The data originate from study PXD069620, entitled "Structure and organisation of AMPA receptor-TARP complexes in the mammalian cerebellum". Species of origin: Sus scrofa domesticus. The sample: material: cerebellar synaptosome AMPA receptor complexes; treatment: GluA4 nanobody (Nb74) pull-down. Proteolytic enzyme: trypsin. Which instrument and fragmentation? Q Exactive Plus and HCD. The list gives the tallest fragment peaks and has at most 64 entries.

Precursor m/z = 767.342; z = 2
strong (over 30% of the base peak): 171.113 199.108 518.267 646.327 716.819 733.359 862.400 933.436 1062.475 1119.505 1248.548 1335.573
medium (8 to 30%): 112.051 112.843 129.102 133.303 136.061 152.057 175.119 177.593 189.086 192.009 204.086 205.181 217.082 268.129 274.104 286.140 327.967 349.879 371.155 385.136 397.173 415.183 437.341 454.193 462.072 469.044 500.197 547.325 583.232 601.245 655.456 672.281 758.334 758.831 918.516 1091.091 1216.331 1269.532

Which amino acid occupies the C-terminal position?
Arginine, R.

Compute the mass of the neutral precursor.
The calculation (m/z − 1.00728) × 2 returns 1532.669 Da.

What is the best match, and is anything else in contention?
TPSEGEAESQSQQR (very high)

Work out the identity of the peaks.
- 933.436: y8
- 1119.505: y10
- 716.819: y13++
- 733.359: y6
- 171.113: a2
- 862.400: y7
- 199.108: b2
- 1335.573: y12
- 1248.548: y11
- 646.327: y5
- 518.267: y4
- 1062.475: y9
- 397.173: b4-H2O
- 758.831: precursor-NH3++
- 601.245: b6
- 415.183: b4
- 286.140: b3
- 758.334: precursor-H2O++
- 268.129: b3-H2O
- 454.193: b5-H2O
- 371.155: PSEG internal
- 583.232: b6-H2O
- 175.119: y1
- 500.197: PSEGE internal
- 217.082: SE internal
- 672.281: b7
- 189.086: SE-CO internal
- 274.104: SEG internal